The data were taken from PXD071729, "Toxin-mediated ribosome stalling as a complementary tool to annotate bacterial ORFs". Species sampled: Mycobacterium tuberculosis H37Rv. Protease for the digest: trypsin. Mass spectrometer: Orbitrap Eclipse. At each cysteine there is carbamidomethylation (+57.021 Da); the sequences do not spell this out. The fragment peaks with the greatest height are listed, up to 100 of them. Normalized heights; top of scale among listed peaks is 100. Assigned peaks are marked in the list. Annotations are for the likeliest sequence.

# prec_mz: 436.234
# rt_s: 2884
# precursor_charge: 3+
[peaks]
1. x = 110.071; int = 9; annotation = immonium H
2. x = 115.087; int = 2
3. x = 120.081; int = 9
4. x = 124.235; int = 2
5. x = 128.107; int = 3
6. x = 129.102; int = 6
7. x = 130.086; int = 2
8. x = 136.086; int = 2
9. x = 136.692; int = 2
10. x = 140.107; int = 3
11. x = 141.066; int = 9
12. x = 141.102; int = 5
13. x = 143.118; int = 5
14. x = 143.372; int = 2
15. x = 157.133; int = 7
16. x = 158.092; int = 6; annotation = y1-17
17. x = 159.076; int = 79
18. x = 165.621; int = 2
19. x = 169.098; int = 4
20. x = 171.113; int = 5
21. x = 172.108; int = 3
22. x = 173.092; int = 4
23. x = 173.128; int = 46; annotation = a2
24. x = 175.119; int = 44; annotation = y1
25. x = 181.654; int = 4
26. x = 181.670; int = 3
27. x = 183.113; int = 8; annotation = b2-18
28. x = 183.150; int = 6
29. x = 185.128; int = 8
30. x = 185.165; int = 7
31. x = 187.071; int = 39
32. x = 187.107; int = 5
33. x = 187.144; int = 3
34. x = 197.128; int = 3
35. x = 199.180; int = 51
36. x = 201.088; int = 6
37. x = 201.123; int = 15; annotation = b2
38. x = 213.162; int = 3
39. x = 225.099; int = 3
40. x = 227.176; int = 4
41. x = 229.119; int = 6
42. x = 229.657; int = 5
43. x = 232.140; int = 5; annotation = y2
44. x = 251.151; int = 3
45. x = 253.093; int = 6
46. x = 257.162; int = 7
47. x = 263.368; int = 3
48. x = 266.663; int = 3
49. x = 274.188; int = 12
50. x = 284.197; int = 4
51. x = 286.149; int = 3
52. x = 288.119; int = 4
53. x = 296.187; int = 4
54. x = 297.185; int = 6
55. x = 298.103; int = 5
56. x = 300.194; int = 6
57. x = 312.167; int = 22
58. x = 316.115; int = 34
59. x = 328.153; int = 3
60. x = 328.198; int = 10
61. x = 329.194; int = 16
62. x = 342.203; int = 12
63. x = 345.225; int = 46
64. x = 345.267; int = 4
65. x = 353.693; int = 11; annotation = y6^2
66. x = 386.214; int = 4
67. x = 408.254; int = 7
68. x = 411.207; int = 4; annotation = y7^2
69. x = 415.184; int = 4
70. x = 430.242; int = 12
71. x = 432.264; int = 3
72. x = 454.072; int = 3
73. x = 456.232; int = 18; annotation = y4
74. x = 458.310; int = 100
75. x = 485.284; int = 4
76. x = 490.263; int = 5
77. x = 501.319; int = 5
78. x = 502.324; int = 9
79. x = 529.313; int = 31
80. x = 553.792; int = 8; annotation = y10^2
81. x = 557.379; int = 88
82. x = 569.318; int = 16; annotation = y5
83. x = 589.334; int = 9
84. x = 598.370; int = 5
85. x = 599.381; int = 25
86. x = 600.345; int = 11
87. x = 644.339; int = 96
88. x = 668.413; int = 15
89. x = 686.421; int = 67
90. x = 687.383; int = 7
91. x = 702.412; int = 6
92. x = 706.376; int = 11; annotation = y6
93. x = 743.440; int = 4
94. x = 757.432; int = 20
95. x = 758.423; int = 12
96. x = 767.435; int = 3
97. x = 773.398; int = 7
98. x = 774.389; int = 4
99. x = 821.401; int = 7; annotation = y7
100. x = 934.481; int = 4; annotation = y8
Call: SIATLDHLSHGR [confident, 99%]
Chemical formula: C55H91N19O18; Calculated monoisotopic mass: 1305.6789 Da; Explained intensity: 16%; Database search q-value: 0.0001; Protein's organism: Mycobacterium tuberculosis; Neutral mass: 1305.680 Da; Order not shown by the fragments: S1-I2, A3-T4, S9-H10